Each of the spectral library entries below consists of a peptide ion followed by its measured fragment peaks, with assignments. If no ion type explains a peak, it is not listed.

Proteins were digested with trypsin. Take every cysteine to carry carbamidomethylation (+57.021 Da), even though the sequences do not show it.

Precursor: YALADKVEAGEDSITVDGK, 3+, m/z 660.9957
147.113 242 y1
187.108 124 y2-NH3
204.134 336 y2
207.113 1000 a2
235.108 639 b2
319.161 288 y3
348.191 122 b3
414.233 126 int(ADKV)
418.229 144 y4
519.278 496 y5
632.359 126 y6
719.397 225 y7
781.878 128 y15 2+
817.399 225 y16 2+
834.423 304 y8
873.942 381 y17 2+
909.462 249 y18 2+
1020.487 272 y10
1091.525 248 y11
1220.564 296 y12
1319.626 169 y13
Reliability: 99%